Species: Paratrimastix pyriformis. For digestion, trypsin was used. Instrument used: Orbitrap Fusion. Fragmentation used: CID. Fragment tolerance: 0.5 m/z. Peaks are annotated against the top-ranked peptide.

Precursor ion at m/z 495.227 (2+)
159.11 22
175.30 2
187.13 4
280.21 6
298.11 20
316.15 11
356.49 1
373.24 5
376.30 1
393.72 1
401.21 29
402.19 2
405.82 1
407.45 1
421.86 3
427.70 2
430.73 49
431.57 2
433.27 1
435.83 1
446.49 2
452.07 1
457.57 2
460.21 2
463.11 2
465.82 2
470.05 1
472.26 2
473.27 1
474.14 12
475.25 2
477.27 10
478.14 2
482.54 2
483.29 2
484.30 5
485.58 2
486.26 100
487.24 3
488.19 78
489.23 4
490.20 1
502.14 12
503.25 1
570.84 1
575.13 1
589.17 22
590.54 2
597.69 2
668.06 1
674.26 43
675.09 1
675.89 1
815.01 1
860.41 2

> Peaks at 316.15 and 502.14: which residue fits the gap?
The observed gap, 185.99, agrees with the residue mass of tryptophan (W), 186.08.

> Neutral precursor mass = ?
It comes to 988.439 Da, via (m/z − 1.00728) × 2.

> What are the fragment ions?
401.21 y3 +PER; 488.19 y4 +S; 674.26 y5 +W; 430.73 y6^2 +W; 316.15 b2 +[+42.0106]-SW; 502.14 b3 +W; 589.17 b4 +S; 298.11 b2-H2O; 484.30 b3-H2O; 474.14 a3; 486.26 precursor-H2O^2; 159.11 W immonium; 402.19 y3+i; 489.23 y4+i; 503.25 b3+i; 675.09 y5+i

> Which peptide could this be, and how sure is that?
[+42.0106]-SWWSPER (secure, 99%)

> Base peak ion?
The ion precursor-H2O^2 accounts for m/z 486.26: the whole peptide after loss of water.

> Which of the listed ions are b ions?
b2, b3 and b4.

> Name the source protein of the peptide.
Hydrogenase maturase (PAPYR_1252, A0ABQ8UWZ2), residues 2 to 8.

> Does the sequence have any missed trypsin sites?
None were missed.